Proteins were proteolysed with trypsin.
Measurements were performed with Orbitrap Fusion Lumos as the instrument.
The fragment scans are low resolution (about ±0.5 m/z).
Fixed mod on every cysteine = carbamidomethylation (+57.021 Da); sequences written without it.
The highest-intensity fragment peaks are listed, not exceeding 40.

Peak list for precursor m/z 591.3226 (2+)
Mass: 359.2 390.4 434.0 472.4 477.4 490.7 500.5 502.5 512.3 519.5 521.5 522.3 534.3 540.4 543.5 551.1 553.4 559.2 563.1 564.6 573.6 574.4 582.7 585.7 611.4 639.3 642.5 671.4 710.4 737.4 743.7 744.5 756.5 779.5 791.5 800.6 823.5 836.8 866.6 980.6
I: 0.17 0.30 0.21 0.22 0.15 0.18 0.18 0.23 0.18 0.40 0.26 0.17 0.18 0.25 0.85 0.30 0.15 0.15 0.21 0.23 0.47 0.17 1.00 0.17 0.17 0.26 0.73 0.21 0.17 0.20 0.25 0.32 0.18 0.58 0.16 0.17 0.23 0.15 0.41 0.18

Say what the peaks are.
582.7 [precursor-H2O²⁺], 543.5 [y5], 642.5 [y6], 779.5 [y7], 866.6 [y8], 519.5 [y10²⁺], 390.4 [y7²⁺], 639.3 [b7], 540.4 [b6], 823.5 [b9], 472.4 [y4], 563.1 [y11²⁺], 434.0 [y8²⁺], 512.3 [a6], 980.6 [y9], 611.4 [a7], 359.2 [y3], 710.4 [b8]

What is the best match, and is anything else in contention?
GSGNSHVAILAR
ID confidence: 99%

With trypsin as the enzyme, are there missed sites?
Count: 0.